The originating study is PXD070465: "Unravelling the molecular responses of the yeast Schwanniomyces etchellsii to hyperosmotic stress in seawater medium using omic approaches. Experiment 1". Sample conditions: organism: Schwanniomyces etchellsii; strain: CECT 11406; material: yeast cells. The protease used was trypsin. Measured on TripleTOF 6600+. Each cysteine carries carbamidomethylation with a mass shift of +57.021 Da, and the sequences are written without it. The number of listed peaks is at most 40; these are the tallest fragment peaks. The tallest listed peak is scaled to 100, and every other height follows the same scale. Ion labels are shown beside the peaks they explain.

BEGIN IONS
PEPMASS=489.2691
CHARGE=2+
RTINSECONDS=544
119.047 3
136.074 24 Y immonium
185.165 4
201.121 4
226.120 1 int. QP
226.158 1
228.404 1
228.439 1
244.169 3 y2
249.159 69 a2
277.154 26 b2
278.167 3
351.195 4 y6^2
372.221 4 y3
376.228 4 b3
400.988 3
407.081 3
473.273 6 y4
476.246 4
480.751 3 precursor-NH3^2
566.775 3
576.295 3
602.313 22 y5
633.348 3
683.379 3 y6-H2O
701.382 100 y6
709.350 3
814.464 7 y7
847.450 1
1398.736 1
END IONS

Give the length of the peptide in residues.
8 residues.

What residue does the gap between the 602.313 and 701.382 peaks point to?
The distance between the peaks is 99.069, which fits the residue mass of valine (V), 99.068.

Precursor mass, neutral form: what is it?
From (m/z − 1.00728) × 2 we get 976.524 Da.

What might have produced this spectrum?
YIVETQPK - 99%

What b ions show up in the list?
b2 and b3.